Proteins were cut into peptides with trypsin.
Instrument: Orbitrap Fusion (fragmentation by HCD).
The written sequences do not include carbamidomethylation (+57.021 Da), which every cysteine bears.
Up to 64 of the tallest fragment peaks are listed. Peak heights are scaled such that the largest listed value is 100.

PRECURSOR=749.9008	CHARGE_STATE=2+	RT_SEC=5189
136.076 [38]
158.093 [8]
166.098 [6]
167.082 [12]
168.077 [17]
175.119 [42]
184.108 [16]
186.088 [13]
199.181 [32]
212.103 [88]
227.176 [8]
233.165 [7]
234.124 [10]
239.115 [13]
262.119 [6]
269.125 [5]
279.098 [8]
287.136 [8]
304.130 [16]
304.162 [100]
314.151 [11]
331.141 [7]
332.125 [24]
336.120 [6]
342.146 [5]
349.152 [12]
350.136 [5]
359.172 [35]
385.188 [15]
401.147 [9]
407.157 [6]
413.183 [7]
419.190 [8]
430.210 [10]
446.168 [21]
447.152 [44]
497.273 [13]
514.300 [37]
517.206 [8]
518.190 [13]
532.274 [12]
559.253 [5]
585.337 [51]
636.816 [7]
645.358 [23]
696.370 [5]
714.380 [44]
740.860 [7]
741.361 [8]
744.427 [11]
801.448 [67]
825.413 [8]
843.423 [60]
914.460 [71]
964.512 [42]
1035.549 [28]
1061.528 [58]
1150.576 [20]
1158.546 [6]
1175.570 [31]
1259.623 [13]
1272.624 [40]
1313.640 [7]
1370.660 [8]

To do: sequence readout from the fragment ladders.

For precursor m/z 749.9008 and charge 2+: neutral mass 1497.787 Da.

y series, read from the C-terminus, beginning at water plus a proton (19.018):
y1 175.119: +156.101 = R
y2 304.162: +129.043 = E
y4 514.300: +210.138 = tentatively L/I + P, order unknown
y6 714.380: +200.080 = tentatively A + E, order unknown
y7 843.423: +129.043 = E
y9 1061.528: +218.105 = tentatively A + F, order unknown
y10 1175.570: +114.042 = N
y11 1272.624: +97.054 = P
Whole peptide (MH+) minus the last y ion: 226.17 = a mass that would fit L/I + L/I

b-ion series, N-terminus onward, starting at 1.007 (a proton):
b2 227.176: +226.169 = a mass that would fit L/I + L/I
b? 585.337: +358.161 = an unread stretch
b? 914.460: +329.123 = an unread stretch

b 585.337 plus y 1061.528 differs from the neutral mass plus two protons by 147.06 = F
b 585.337 plus y 843.423 differs from the neutral mass plus two protons by 71.04 = A
b 914.460 plus y 714.380 differs from the neutral mass plus two protons by 129.04 = E
b 914.460 plus y 514.300 differs from the neutral mass plus two protons by 71.04 = A

What the steps support is [226.169 Da]PNFAEEA[210.138 Da]ER; they leave the rest open.

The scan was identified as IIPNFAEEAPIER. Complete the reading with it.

226.169: II, 226.168 by calculation
210.138: PI, 210.137 by calculation
Total: 1497.783 Da calculated, 1497.787 Da from the precursor.

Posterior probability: 0.99
Ions assigned:
304.162	y2
212.103	internal-PN
914.460	b8
843.423	y7
1061.528	y9
585.337	b5
714.380	y6
175.119	y1
1272.624	y11
514.300	y4
359.172	internal-PNF
199.181	a2
1175.570	y10
184.108	internal-PN-CO
497.273	y4-NH3
430.210	internal-PNFA
234.124	internal-NF-CO
158.093	y1-NH3
825.413	y7-H2O
287.136	y2-NH3
227.176	b2
636.816	y11 2+
262.119	internal-NF
1158.546	y10-NH3
696.370	y6-H2O
559.253	internal-PNFAE
Probably co-isolated: QGYDAYGVILDER (2+), giving b2 186.088, b3 349.152, y3 419.190, y4 532.274, y5 645.358, y6 744.427, y7 801.448, y8 964.512, y9 1035.549, y10 1150.576, y11 1313.640, y12 1370.660